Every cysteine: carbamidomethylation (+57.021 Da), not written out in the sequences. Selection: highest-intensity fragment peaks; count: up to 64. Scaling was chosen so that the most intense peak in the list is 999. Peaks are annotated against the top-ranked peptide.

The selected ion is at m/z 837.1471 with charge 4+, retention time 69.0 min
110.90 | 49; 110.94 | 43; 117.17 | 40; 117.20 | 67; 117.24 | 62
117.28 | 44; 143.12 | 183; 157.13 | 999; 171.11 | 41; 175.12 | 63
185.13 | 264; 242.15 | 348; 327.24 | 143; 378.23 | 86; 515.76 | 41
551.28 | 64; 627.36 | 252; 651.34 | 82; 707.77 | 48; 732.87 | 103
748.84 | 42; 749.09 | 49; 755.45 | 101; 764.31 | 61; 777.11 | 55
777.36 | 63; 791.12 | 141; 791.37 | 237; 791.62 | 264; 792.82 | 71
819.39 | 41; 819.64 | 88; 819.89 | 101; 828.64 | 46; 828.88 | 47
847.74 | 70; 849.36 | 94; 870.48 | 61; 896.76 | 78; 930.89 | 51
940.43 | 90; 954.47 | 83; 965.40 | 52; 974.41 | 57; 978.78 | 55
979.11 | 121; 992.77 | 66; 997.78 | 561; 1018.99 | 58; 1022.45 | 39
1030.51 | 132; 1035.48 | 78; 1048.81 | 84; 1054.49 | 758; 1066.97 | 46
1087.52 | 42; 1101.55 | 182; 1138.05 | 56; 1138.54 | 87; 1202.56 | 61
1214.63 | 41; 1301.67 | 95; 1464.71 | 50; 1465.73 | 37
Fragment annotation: 175.12 is y1 +R | 627.36 is y5 | 755.45 is y6 +K | 378.23 is y6^2 | 870.48 is y7 +D | 1030.51 is y8 +C | 515.76 is y8^2 | 1101.55 is y9 +A | 551.28 is y9^2 | 1214.63 is y10 +I | 1301.67 is y11 +S | 651.34 is y11^2 | 1464.71 is y12 +Y | 732.87 is y12^2 | 954.47 is y16^2 | 1018.99 is y17^2 +E | 1087.52 is y18^2 +H | 1138.05 is y19^2 +T | 1202.56 is y20^2 +E | 847.74 is y21^3 +H | 896.76 is y22^3 +F | 940.43 is y23^3 +M | 978.78 is y24^3 +D | 997.78 is y25^3 +G | 1035.48 is y26^3 +I | 1054.49 is y27^3 +G | 791.12 is y27^4 | 819.39 is y28^4 +I | 185.13 is b2 +AI | 242.15 is b3 +G | 157.13 is a2 | 143.12 is internal-IG-CO | 171.11 is internal-IG | 791.37 is y27^4 isotope | 791.62 is y27^4 2nd isotope | 819.64 is y28^4 isotope | 819.89 is y28^4 2nd isotope | 979.11 is y24^3 isotope
Assignment: AIGIGDMFHETHESENLYSIACDKPQQVR (very high, 99%)
Calculated mass: 3344.5554 Da; Precursor error: +1.2 ppm; Share of listed intensity explained: 80%; Cleavages seen: 22 of 28; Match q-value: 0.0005; Protein's organism: Rattus norvegicus; Neutral mass: 3344.559 Da; Specificity: one end was not made by the enzyme; Order not shown by the fragments: S14-L17, P25-V28

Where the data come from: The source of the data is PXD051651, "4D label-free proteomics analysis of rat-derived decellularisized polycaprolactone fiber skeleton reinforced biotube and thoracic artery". This one is from Rattus norvegicus. Sample conditions: material: decellularized polycaprolactone fiber reinforced biotube. The digestion used trypsin. MS/MS on Orbitrap Fusion, fragmentation by HCD.